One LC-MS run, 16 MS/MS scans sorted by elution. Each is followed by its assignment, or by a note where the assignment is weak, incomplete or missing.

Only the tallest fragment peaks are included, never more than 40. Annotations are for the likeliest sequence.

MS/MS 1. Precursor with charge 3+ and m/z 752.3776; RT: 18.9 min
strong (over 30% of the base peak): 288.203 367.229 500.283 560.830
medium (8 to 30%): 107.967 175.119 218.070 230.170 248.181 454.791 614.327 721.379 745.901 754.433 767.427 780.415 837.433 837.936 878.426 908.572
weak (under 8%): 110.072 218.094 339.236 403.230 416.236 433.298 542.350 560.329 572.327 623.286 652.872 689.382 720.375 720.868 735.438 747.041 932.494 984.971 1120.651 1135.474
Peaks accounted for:
m/z 175.119: y1
m/z 288.203: y2
m/z 403.230: y3
m/z 500.283: y4
m/z 614.327: y5
m/z 1135.474: y10
m/z 367.229: b1
m/z 908.572: b4
m/z 454.791: b4(2+)
m/z 1120.651: b6
m/z 560.830: b6(2+)
m/z 652.872: b8(2+)
m/z 745.901: b10(2+)
m/z 878.426: b12(2+)
m/z 339.236: a1
m/z 542.350: int(PSK(tmt))
m/z 754.433: int(PSK(tmt)PD)
m/z 110.072: H immonium
m/z 230.170: intact tag
Potential peptides:
* (tmt)-HPSK(tmt)PDPSGEC(triox)NPDLR 0.90

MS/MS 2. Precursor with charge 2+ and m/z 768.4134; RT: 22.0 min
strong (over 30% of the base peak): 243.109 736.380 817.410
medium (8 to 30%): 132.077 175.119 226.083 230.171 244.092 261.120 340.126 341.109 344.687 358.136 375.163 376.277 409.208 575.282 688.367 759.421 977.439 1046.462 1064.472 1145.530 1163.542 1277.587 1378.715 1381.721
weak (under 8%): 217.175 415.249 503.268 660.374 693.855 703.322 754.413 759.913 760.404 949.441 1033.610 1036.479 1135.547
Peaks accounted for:
m/z 175.119: y1
m/z 760.404: y7
m/z 575.282: b3
m/z 688.367: b4
m/z 660.374: a4
m/z 230.171: intact tag
Potential peptides:
* (tmt)-SEELSLNPGFGR selected as M+1 0.20
* (tmt)-SC(cam)SPELQ(deam)QK(tmt) 0.15
* (tmt)-SC(cam)SPELQQ(deam)K(tmt) 0.15

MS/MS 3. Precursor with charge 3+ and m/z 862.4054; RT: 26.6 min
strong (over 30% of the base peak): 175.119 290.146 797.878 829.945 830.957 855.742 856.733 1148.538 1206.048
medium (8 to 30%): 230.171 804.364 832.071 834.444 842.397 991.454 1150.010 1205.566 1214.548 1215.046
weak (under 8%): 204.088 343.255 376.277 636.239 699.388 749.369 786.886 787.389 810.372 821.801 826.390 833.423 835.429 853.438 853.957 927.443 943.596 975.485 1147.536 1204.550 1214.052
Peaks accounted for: none
Potential peptides: unidentified

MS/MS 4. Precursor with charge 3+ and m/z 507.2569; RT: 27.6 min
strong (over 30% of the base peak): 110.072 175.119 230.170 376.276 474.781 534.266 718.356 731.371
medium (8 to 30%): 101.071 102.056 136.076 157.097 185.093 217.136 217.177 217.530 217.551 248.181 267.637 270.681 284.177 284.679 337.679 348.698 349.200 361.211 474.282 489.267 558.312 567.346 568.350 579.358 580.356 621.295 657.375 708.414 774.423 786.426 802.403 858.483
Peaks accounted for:
m/z 175.119: y1
m/z 534.266: y4
m/z 267.637: y4(2+)
m/z 621.295: y5
m/z 718.356: y6
m/z 361.211: b1
m/z 489.267: b2
m/z 731.371: b5
m/z 802.403: b6
m/z 101.071: Q immonium
m/z 230.170: intact tag
Potential peptides:
* (tmt)-MQQGGAPSPFDR 0.99

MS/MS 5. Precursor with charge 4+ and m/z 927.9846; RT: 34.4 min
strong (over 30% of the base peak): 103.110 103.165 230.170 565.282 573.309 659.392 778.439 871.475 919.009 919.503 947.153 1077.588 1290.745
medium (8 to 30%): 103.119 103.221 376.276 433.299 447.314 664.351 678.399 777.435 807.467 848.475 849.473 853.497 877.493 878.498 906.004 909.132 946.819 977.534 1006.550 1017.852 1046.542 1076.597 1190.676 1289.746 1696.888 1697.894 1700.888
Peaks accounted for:
m/z 376.276: y1
m/z 447.314: y2
m/z 659.392: y4
m/z 871.475: y6
m/z 573.309: b3
m/z 909.132: b17(3+)
m/z 946.819: b18(3+)
m/z 230.170: intact tag
m/z 947.153: b18(3+) M+1
Potential peptides:
* (tmt)-IDDPTDSK(tmt)PEDW(diox)DK(tmt)PEHIPDPDAK(tmt) 0.30

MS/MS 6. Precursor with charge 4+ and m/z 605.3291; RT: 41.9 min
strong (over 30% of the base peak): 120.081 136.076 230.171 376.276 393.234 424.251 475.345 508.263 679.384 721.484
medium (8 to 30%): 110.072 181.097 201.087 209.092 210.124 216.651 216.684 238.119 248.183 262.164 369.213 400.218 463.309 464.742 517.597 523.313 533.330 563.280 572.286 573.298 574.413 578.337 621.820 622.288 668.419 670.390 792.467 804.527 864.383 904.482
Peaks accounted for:
m/z 376.276: y1
m/z 475.345: y2
m/z 574.413: y3
m/z 721.484: y4
m/z 424.251: b2
m/z 523.313: b3
m/z 262.164: b3(2+)
m/z 670.390: b4
m/z 400.218: b5(2+)
m/z 464.742: b6(2+)
m/z 508.263: b7(2+)
m/z 572.286: b8(2+)
m/z 621.820: b9(2+)
m/z 563.280: b8-18(2+)
m/z 181.097: int(T(-h2o)P)
m/z 238.119: int(GT(-h2o)P)
m/z 110.072: H immonium
m/z 120.081: F immonium
m/z 230.171: intact tag
Potential peptides:
* (tmt)-GHVFEESQVAGT(-h2o)PM(ox)FVVK(tmt) 0.70
* (tmt)-GHVFEESQVAGT(-h2o)P(ox)MFVVK(tmt) 0.10
Same sequence; the site is what is uncertain.

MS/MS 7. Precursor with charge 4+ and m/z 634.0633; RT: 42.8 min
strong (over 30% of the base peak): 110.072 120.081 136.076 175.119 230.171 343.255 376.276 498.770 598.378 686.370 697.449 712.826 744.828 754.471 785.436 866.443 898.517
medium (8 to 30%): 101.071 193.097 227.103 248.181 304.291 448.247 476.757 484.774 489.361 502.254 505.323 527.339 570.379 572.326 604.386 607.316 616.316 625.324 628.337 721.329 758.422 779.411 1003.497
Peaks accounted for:
m/z 175.119: y1
m/z 721.329: y6
m/z 744.828: y13(2+)
m/z 343.255: b1
m/z 527.339: b3
m/z 598.378: b4
m/z 697.449: b5
m/z 754.471: b6
m/z 712.826: y13-64(2+)
m/z 570.379: a4
m/z 101.071: Q immonium
m/z 136.076: Y immonium
m/z 230.171: intact tag
Potential peptides:
* (tmt)-IPSAVGYQPTLATDM(ox)GTMQER with a sodium ion in place of a proton (+21.982 Da); the site is not settled 0.35

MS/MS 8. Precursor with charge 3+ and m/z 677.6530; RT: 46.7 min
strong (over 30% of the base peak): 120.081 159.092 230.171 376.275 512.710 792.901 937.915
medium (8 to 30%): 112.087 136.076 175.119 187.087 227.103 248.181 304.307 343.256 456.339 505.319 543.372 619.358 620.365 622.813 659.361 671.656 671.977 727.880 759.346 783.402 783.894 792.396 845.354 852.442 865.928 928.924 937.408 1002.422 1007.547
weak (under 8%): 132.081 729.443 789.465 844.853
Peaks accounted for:
m/z 175.119: y1
m/z 759.346: y6
m/z 512.710: y8(2+)
m/z 844.853: y13(2+)
m/z 343.256: b1
m/z 456.339: b2
m/z 543.372: b3
m/z 1007.547: b6
m/z 671.656: precursor-18(3+)
m/z 671.977: precursor-17(3+)
m/z 112.087: R-17 immonium
m/z 136.076: Y immonium
m/z 159.092: W immonium
m/z 230.171: intact tag
m/z 845.354: y13(2+) M+1
Potential peptides:
* (tmt)-LISWYDNEYGYSNR and a sodium ion in place of a proton (+21.982 Da), position not fixed by the fragments 0.90

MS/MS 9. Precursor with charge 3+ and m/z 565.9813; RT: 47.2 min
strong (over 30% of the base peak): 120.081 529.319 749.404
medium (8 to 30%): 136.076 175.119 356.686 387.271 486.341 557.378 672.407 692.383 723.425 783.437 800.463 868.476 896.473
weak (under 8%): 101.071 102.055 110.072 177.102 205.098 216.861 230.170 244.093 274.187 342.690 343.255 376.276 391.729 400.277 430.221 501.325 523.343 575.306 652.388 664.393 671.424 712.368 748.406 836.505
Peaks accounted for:
m/z 175.119: y1
m/z 274.187: y2
m/z 387.271: y3
m/z 486.341: y4
m/z 557.378: y5
m/z 672.407: y6
m/z 800.463: y7
m/z 343.255: b1
m/z 400.277: b2
m/z 529.319: b3
m/z 692.383: b4
m/z 749.404: b5
m/z 896.473: b6
m/z 783.437: y7-17
m/z 501.325: a3
m/z 868.476: a6
m/z 177.102: int(GF-28)
m/z 205.098: int(GF)
m/z 244.093: int(QN(deam))
m/z 101.071: Q immonium
m/z 102.055: E immonium
m/z 120.081: F immonium
m/z 136.076: Y immonium
m/z 230.170: intact tag
Potential peptides:
* (tmt)-LGEYGFQN(deam)AVLVR 0.95

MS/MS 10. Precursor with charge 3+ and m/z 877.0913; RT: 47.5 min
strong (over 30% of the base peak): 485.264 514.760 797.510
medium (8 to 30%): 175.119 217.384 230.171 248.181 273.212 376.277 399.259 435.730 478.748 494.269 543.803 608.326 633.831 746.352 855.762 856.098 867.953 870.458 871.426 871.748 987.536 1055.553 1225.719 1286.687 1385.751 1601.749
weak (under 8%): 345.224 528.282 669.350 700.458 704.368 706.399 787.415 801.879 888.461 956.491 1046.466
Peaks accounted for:
m/z 175.119: y1
m/z 345.224: y3
m/z 514.760: y9(2+)
m/z 1046.466: y18(2+)
m/z 1601.749: b12
m/z 230.171: intact tag
Potential peptides:
* (tmt)-NPPGFAFVEFEDPRDAEDAVR with a sodium ion in place of a proton (+21.982 Da); the site is not settled 0.40

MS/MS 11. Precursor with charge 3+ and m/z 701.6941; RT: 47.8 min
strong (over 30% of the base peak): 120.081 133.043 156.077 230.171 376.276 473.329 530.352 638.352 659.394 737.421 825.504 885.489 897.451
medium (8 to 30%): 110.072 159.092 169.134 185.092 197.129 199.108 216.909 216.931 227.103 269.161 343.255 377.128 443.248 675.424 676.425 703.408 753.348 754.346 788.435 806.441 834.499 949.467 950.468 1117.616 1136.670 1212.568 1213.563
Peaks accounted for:
m/z 376.276: y1
m/z 530.352: y3
m/z 659.394: y4
m/z 788.435: y5
m/z 885.489: y6
m/z 443.248: y6(2+)
m/z 638.352: b4
m/z 737.421: b5
m/z 897.451: b6
m/z 185.092: int(SP)
m/z 199.108: int(PE-28)
m/z 227.103: int(PE)
m/z 120.081: F immonium
m/z 133.043: C(cam) immonium
m/z 230.171: intact tag
Potential peptides:
* (tmt)-GFGFVC(cam)FSSPEEAT(-h2o)K(tmt) 0.85

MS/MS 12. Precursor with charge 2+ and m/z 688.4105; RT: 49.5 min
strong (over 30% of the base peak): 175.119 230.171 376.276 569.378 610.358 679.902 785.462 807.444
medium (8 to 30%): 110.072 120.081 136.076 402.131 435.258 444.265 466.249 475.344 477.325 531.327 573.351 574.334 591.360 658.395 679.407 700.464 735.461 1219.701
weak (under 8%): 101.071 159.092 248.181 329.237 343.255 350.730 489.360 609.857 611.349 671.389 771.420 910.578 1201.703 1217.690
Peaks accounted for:
m/z 175.119: y1
m/z 569.378: y5
m/z 329.237: b1
m/z 444.265: b2
m/z 807.444: b5
m/z 1201.703: b9
m/z 679.407: precursor-18(2+)
m/z 679.902: precursor-17(2+)
m/z 230.171: intact tag
Potential peptides:
* (tmt)-VDILDPALLR with a sodium ion in place of a proton (+21.982 Da); the site is not settled 0.30

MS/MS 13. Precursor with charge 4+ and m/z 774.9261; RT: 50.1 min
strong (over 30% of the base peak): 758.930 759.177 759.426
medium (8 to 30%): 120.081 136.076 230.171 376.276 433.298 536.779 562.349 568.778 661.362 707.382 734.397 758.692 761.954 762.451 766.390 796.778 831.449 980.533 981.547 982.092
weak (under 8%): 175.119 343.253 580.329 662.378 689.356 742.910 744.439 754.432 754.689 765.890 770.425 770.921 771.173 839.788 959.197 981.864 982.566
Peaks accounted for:
m/z 376.276: y1
m/z 433.298: y2
m/z 580.329: y3
m/z 568.778: y7(2+)
m/z 707.382: y14(3+)
m/z 343.253: b1
m/z 761.954: b9(2+)
m/z 536.779: y7-64(2+)
m/z 758.930: precursor-64(4+)
m/z 770.425: precursor-18(4+)
m/z 136.076: Y immonium
m/z 230.171: intact tag
m/z 759.177: precursor-64(4+) M+1
m/z 759.426: precursor-64(4+) M+2
m/z 762.451: b9(2+) M+1
Potential peptides:
* (tmt)-IQTYLESTK(tmt)PIIDLYEEM(ox)GK(tmt) + a sodium ion in place of a proton (+21.982 Da) (site open) 0.40

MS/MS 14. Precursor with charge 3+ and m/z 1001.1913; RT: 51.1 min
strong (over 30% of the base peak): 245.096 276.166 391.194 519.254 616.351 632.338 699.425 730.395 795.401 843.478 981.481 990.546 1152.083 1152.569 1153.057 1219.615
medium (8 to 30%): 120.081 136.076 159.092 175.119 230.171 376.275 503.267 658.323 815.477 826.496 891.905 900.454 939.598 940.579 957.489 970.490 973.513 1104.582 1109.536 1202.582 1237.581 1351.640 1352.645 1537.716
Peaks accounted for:
m/z 376.275: y1
m/z 699.425: y4
m/z 826.496: b6
m/z 939.598: b7
m/z 120.081: F immonium
m/z 136.076: Y immonium
m/z 230.171: intact tag
Potential peptides:
* (tmt)-GNVQVVIPFLTESYSSSQDPPEK(tmt), carrying a sodium ion in place of a proton (+21.982 Da) at an undetermined site 0.40
* (tmt)-TPRC(cam)VVVTC(cam)PSINSFTLEHGRWR 0.20
Another sequence also explains some of the peaks.

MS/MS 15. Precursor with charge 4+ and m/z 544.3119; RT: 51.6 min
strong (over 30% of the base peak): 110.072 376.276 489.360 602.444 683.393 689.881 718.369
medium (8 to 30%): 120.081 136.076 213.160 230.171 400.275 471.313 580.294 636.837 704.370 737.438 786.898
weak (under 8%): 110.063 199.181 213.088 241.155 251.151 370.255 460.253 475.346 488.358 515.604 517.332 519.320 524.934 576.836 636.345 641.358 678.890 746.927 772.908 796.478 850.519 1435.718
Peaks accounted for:
m/z 376.276: y1
m/z 489.360: y2
m/z 602.444: y3
m/z 370.255: y4(2+)
m/z 576.836: y7(2+)
m/z 641.358: y8(2+)
m/z 689.881: y9(2+)
m/z 460.253: y9(3+)
m/z 400.275: b2
m/z 471.313: b3
m/z 683.393: b5
m/z 796.478: b6
m/z 1435.718: b11
m/z 786.898: b12(2+)
m/z 213.088: int(PD)
m/z 251.151: int(HL)
m/z 110.072: H immonium
m/z 136.076: Y immonium
m/z 230.171: intact tag
Potential peptides:
* (tmt)-GLAPDLPEDLYHLIK(tmt) + a sodium ion in place of a proton (+21.982 Da) (site open) 0.90

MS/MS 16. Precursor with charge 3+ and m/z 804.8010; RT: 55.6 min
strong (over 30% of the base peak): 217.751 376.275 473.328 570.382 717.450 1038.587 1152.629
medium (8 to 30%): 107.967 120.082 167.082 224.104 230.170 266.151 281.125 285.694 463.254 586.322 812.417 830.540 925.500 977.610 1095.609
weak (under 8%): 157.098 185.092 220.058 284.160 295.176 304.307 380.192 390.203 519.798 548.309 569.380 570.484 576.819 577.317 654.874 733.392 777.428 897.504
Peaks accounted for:
m/z 376.275: y1
m/z 473.328: y2
m/z 570.382: y3
m/z 285.694: y3(2+)
m/z 717.450: y4
m/z 830.540: y5
m/z 977.610: y6
m/z 390.203: b1
m/z 586.322: b3
m/z 812.417: b5
m/z 925.500: b6
m/z 1038.587: b7
m/z 1095.609: b8
m/z 1152.629: b9
m/z 897.504: a6
m/z 157.098: int(PS-28)
m/z 167.082: int(PS-18)
m/z 185.092: int(PS)
m/z 266.151: int(PSV-18)
m/z 284.160: int(PSV)
m/z 120.082: F immonium
m/z 230.170: intact tag
Potential peptides:
* (tmt)-C(cam)PVPELLGGPSVFIFPPK(tmt) 0.99

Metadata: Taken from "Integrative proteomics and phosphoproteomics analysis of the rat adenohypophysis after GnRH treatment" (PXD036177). Derived from Rattus norvegicus. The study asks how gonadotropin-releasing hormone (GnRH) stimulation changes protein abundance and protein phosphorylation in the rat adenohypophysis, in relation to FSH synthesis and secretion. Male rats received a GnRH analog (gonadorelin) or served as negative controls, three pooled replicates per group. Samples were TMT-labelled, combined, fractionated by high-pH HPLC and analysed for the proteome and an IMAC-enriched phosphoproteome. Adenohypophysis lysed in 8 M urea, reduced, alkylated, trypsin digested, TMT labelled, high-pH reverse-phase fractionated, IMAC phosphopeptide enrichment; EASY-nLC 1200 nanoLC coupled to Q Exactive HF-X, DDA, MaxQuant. Conditions of this sample: material: adenohypophysis; multiplexed conditions: negative control and GnRH (gonadorelin) treated. Proteolysis: trypsin. Fragmentation technique: HCD.